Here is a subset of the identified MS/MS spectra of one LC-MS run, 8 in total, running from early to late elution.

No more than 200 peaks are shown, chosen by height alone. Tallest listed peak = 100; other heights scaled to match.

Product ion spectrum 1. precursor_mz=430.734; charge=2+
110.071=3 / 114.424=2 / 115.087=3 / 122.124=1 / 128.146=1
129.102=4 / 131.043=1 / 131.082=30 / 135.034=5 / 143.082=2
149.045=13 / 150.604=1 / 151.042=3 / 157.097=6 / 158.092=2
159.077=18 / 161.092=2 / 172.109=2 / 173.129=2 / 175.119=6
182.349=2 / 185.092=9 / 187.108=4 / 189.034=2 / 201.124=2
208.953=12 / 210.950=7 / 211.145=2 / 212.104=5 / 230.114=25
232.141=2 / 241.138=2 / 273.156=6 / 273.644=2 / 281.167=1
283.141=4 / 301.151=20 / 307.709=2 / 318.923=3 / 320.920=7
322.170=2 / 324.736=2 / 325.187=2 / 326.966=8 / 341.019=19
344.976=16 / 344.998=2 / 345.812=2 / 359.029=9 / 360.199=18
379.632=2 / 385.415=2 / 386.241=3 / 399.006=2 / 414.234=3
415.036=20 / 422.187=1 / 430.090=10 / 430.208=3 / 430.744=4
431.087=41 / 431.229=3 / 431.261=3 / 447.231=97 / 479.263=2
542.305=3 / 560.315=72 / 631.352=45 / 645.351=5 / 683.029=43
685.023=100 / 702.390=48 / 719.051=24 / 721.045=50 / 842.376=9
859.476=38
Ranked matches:
* SAAAISGAGR (0.99)
Source protein: Kinesin-like protein KIF22 (KIF22, Q14807) | Location: 18-27 | Residues whose order the peaks leave open: S1-A2, G7-A8
Peaks accounted for: int. AA-CO at 115.087, a2 at 131.082, int. AA at 143.082, y1-NH3 at 158.092, b2 at 159.077, int. IS-CO at 173.129, y1 at 175.119, int. IS at 201.124, b3-H2O at 212.104, b3 at 230.114, y2 at 232.141, a4 at 273.156, b4-H2O at 283.141, b4 at 301.151, y4 at 360.199, a5 at 386.241, b5 at 414.234, y5 at 447.231, y6-H2O at 542.305, y6 at 560.315, y7 at 631.352, y8 at 702.390

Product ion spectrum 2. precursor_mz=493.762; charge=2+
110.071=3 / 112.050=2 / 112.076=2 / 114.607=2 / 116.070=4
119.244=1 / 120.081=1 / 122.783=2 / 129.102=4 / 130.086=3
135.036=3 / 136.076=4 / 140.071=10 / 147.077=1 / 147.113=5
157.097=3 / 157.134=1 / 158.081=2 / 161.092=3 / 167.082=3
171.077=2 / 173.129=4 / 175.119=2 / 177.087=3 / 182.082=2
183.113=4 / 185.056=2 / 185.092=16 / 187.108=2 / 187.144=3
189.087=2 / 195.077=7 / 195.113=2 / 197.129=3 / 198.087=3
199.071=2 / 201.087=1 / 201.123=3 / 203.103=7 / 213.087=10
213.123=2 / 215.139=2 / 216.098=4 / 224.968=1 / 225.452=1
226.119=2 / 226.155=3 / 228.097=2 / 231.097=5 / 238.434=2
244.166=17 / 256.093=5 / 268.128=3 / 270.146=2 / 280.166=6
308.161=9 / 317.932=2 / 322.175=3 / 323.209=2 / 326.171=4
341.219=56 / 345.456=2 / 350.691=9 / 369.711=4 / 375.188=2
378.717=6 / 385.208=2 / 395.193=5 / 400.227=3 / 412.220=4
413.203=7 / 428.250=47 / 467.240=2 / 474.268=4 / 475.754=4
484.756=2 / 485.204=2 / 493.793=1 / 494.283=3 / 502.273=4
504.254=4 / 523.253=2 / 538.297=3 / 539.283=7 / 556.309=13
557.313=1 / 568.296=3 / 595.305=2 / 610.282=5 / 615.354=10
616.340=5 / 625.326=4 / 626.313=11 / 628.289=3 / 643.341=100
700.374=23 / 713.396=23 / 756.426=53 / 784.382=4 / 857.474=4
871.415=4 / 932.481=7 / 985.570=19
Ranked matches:
* ETLSQSPPK (0.99)
Source protein: Poly(rC)-binding protein 2 (PCBP2, Q15366) | Location: 168-176 | Residues whose order the peaks leave open: none
Peaks accounted for: y1-H2O at 129.102, y1-NH3 at 130.086, y1 at 147.113, int. SP-CO at 157.097, int. SP-H2O at 167.082, int. LS-CO at 173.129, int. LS-H2O at 183.113, int. SP at 185.092, int. TL-CO at 187.144, int. PP at 195.113, int. TL-H2O at 197.129, int. SQ-H2O at 198.087, int. LS at 201.123, a2 at 203.103, b2-H2O at 213.087, int. TL at 215.139, int. SQ at 216.098, y2-H2O at 226.155, b2 at 231.097, y2 at 244.166, y5-NH3²⁺ at 270.146, y6²⁺ at 322.175, y3-H2O at 323.209, b3-H2O at 326.171, y3 at 341.219, y7-H2O²⁺ at 369.711, y7²⁺ at 378.717, b4-H2O at 413.203, y4 at 428.250, precursor-H2O²⁺ at 484.756, y5-H2O at 538.297, y5-NH3 at 539.283, y5 at 556.309, y5 13C at 557.313, y6-H2O at 625.326, y6-NH3 at 626.313, b6-H2O at 628.289, y6 at 643.341, y7 at 756.426, y8 at 857.474

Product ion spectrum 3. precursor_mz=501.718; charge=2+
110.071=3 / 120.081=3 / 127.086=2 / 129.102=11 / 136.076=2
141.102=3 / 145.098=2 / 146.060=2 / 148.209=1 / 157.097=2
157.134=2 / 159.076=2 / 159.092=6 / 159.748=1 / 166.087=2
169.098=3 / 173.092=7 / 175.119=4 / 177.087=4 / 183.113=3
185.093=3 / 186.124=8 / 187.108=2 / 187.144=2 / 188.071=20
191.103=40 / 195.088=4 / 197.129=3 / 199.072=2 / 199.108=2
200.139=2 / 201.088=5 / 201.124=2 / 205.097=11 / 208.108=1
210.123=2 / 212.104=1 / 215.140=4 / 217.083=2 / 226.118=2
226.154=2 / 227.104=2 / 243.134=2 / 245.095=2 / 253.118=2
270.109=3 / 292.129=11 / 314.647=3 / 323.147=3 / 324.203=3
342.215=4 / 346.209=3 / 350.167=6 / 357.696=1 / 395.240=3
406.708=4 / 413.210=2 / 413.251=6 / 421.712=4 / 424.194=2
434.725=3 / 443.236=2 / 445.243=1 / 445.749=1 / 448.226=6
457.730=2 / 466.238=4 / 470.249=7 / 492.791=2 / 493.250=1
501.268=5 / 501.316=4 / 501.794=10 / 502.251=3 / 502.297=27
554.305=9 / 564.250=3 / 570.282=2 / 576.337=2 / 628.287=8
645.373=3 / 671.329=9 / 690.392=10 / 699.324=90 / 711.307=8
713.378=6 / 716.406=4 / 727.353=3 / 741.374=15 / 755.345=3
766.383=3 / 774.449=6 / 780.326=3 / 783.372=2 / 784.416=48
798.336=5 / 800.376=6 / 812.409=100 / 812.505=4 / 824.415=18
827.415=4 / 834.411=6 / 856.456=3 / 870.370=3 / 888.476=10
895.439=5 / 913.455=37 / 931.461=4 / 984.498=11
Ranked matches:
* GHQTSAESW (0.90)
Source protein: Large ribosomal subunit protein uL4 (RPL4, P36578) | Location: 59-67 | Residues whose order the peaks leave open: G1-H2, S5-E7
Peaks accounted for: imm. H at 110.071, imm. W at 159.092, b2 at 195.088, y1 at 205.097, y2 at 292.129, b3 at 323.147, b4 at 424.194, b6-H2O at 564.250, b7 at 711.307, b8-H2O at 780.326, b8 at 798.336

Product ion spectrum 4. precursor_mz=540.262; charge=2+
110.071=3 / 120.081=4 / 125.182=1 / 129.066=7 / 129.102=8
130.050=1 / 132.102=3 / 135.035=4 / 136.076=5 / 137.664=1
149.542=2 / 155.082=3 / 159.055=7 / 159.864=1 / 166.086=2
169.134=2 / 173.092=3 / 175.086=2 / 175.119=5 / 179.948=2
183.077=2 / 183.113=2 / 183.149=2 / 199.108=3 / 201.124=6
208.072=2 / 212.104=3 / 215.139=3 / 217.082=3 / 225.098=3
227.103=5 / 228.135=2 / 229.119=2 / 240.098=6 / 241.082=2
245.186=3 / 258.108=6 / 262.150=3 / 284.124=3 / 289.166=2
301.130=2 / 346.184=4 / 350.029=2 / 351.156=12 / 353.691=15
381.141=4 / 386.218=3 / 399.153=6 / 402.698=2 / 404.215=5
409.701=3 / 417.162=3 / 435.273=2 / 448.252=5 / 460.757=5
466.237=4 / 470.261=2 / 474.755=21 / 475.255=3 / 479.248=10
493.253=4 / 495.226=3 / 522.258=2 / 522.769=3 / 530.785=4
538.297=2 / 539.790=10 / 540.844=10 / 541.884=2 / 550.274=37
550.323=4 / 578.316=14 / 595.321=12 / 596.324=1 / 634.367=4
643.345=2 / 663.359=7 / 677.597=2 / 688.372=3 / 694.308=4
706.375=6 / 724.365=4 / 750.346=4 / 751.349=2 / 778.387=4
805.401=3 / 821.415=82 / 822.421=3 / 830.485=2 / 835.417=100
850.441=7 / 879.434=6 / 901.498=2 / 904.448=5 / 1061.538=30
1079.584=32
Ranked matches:
* EATDIGFGNR (0.90)
Source protein: Tyrosine-protein phosphatase non-receptor type 12 (PTPN12, Q05209) | Location: 756-765 | Residues whose order the peaks leave open: E1-A2
Peaks accounted for: imm. F at 120.081, a2 at 173.092, y1 at 175.119, b2-H2O at 183.077, b3-H2O at 284.124, y2 at 289.166, y3 at 346.184, b4-H2O at 399.153, b4 at 417.162, y4 at 493.253, y5 at 550.274, y6 at 663.359, y7 at 778.387, y8 at 879.434
Probably mixed in: EQPEFSVSR, 2+, precursor 539.76. Ions: b2 at 258.108, y2 at 262.150, y4 at 448.252, y5 at 595.321, y6 at 724.365, y7 at 821.415

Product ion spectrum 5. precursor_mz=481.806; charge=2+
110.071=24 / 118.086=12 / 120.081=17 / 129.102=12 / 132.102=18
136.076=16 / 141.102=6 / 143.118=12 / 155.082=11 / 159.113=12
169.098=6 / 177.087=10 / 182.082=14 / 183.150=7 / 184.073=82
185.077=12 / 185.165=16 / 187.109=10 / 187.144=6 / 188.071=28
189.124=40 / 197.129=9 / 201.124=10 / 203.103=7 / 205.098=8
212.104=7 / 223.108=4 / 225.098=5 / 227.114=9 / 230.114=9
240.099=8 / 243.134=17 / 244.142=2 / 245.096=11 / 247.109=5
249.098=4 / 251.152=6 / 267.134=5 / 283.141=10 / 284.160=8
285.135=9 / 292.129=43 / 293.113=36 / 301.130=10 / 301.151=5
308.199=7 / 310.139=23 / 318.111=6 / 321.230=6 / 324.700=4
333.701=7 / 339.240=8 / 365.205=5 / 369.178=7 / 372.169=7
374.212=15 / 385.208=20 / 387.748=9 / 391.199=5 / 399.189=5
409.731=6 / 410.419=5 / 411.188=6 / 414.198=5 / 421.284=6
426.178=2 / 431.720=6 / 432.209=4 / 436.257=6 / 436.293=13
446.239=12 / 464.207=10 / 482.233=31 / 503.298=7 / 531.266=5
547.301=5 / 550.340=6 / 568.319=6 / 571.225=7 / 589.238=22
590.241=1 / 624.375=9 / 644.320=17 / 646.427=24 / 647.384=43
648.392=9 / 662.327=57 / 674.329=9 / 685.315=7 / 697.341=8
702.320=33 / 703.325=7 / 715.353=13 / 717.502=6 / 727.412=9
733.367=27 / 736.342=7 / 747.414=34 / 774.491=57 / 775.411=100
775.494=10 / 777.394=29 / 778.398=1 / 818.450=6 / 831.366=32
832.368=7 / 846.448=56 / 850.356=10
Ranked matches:
* KPLPPIQVA (0.90)
Source protein: E1A-binding protein p400 (EP400, Q96L91) | Location: 2507-2515 | Residues whose order the peaks leave open: K1-L3, P5-I6, V8-A9
Peaks accounted for: y2 at 189.124, b3-H2O at 321.230, b3 at 339.240, b7²⁺ at 387.748, b4 at 436.293, y6 at 624.375, b6 at 646.427, b7 at 774.491, b7 13C at 775.494

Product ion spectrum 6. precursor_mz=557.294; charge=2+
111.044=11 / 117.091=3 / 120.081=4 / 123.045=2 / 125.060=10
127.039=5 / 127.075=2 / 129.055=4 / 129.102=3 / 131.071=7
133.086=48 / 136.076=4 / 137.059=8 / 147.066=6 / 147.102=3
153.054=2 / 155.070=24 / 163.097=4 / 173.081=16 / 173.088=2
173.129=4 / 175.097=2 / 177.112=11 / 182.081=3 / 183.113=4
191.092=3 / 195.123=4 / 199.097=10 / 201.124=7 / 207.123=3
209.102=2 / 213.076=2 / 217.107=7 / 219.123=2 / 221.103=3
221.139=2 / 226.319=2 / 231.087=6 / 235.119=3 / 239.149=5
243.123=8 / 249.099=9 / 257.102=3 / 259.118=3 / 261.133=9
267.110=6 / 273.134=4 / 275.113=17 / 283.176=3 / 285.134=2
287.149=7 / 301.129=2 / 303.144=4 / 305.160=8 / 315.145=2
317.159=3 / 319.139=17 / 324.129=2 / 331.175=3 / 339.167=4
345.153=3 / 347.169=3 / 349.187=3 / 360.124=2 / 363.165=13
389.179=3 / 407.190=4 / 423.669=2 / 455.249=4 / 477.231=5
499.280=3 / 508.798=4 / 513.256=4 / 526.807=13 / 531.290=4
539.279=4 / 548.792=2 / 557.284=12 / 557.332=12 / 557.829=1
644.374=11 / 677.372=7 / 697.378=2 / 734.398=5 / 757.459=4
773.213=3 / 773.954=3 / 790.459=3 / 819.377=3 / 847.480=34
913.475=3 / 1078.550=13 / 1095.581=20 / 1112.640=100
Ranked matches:
* EHGLNFQRL (0.85)
* anything else (0.15)
Source protein: Phosphomevalonate kinase (PMVK, Q15126) | Location: 54-62 | Residues whose order the peaks leave open: E1-H2, N5-L9
Peaks accounted for: imm. F at 120.081, b2-H2O at 249.099, b2 at 267.110, b3 at 324.129, y5 at 677.372, y6 at 790.459, y7 at 847.480

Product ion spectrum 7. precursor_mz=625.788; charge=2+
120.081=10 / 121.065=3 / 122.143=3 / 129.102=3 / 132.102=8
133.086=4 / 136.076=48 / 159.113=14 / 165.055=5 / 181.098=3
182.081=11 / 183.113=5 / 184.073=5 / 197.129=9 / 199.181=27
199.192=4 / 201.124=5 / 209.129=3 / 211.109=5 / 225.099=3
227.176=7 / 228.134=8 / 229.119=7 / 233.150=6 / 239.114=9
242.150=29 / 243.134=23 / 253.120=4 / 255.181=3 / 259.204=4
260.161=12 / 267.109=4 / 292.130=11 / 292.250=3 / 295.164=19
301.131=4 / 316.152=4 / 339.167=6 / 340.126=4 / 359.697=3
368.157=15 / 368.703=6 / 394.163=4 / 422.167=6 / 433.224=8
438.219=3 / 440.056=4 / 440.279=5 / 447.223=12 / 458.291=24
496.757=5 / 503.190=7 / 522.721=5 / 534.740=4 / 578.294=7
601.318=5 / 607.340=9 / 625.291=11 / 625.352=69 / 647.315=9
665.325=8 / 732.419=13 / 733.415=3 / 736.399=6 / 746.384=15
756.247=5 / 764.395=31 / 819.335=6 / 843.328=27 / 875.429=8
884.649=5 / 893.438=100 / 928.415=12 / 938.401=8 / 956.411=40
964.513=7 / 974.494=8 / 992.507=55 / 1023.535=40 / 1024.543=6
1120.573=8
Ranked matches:
* SHDYPGEGIYL (0.99)
Source protein: Protein TMED8 (TMED8, Q6PL24) | Location: 292-302 | Residues whose order the peaks leave open: S1-H2, P5-G8
Peaks accounted for: y1 at 132.102, imm. Y at 136.076, b2 at 225.099, y2 at 295.164, b3 at 340.126, b8²⁺ at 422.167, b4 at 503.190, b8 at 843.328, y8-H2O at 893.438, a9 at 928.415, b9-H2O at 938.401, b9 at 956.411
Probably mixed in: THEPISVEVQL, 2+, precursor 626.33. Ions: b2 at 239.114, y2 at 260.161, b3 at 368.157, b5 at 578.294, b6 at 665.325, b7 at 764.395, b9 at 992.507, b10 at 1120.573

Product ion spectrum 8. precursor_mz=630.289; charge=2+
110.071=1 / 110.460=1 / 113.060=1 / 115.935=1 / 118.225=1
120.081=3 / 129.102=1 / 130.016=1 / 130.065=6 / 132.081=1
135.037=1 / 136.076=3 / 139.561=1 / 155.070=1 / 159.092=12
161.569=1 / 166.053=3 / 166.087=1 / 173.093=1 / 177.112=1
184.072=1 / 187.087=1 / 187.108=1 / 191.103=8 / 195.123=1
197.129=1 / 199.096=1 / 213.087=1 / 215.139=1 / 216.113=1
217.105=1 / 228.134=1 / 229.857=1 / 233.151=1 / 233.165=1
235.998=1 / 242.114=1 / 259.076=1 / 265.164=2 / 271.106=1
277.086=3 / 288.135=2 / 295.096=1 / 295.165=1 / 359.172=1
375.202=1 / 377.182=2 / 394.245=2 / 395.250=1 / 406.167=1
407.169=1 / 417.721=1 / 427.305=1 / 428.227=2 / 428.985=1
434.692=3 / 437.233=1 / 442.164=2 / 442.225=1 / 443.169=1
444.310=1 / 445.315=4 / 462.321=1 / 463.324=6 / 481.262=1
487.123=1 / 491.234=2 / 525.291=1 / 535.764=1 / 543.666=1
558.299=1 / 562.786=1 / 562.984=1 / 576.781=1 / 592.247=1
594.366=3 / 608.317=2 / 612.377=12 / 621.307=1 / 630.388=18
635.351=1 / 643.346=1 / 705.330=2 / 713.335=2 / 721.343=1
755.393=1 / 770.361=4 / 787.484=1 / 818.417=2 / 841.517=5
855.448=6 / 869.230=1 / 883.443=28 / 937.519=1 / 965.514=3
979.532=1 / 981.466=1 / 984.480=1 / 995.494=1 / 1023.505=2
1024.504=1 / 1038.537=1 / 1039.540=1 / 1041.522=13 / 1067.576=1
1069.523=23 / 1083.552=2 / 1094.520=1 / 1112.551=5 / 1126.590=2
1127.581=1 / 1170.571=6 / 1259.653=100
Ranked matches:
* MHHWLLFEM[+15.9949] (0.90)
Source protein: HLA class II histocompatibility antigen gamma chain (CD74, P04233) | Location: 185-193 | Residues whose order the peaks leave open: M1-H3
Peaks accounted for: imm. H at 110.071, imm. F at 120.081, imm. W at 159.092, y1 at 166.053, y2-H2O at 277.086, y2 at 295.096, b3 at 406.167, b3 13C at 407.169, y3 at 442.164, y3 13C at 443.169, b4 at 592.247, b5 at 705.330, b6 at 818.417, b8 at 1094.520

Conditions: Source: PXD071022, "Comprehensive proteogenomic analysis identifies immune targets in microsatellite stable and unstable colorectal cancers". The sample was sourced from Homo sapiens. Enzyme field: none; sample not digested. Instrument: Orbitrap Ascend.